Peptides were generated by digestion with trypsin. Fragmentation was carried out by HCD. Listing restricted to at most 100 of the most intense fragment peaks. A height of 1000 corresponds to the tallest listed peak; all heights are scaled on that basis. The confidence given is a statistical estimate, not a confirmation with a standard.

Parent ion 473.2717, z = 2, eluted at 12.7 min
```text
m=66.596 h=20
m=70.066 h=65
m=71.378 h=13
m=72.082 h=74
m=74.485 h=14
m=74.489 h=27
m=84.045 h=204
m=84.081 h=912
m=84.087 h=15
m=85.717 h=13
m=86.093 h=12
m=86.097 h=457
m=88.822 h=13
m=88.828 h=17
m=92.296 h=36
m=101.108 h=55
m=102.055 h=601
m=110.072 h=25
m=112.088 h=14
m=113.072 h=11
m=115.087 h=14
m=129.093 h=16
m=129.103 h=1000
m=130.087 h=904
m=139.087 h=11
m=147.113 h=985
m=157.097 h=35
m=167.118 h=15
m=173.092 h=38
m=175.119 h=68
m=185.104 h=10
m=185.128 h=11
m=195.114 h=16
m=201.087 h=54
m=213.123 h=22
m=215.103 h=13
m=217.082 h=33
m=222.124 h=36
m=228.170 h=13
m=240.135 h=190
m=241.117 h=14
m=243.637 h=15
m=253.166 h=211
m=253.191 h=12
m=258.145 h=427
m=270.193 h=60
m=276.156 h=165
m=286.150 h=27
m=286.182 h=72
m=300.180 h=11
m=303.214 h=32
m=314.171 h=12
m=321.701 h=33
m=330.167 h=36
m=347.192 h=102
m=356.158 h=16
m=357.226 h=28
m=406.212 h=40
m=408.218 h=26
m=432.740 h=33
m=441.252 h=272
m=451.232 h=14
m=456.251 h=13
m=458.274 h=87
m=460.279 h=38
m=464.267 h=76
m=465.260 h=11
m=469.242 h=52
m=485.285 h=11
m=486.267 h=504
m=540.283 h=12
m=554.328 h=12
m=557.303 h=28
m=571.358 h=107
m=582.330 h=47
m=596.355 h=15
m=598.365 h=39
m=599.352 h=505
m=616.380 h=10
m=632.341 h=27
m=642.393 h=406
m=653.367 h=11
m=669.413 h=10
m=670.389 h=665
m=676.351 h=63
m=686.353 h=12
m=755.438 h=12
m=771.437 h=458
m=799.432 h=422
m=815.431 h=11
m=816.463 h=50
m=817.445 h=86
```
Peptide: LRSELAEK (very high)
Mods: none
Error: -0.3 ppm
Intensity explained: 85%
Backbone bonds with an ion: 6 of 7
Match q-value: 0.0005
Residues whose order the peaks leave open: L1-R2
Peak assignments: 84.045 E-H2O immonium, 84.081 K-NH3 immonium, 86.097 L/I immonium, 101.108 K immonium, 102.055 E immonium, 112.088 R-NH3 immonium, 129.103 y1-H2O, 130.087 y1-NH3, 147.113 y1, 173.092 int(AE-CO), 185.128 int(LA), 201.087 int(AE), 217.082 int(SE), 243.637 b4^2, 253.166 b2-NH3, 258.145 y2-H2O, 270.193 b2, 276.156 y2, 300.180 b5^2, 314.171 int(ELA), 330.167 y3-NH3, 347.192 y3, 357.226 b3, 408.218 y7-NH3^2, 458.274 a4, 460.279 y4, 464.267 p-H2O^2, 469.242 b4-NH3, 486.267 b4, 571.358 a5, 582.330 b5-NH3, 599.352 b5, 642.393 a6, 653.367 b6-NH3, 670.389 b6, 676.351 y6, 771.437 a7, 799.432 b7, 815.431 y7-NH3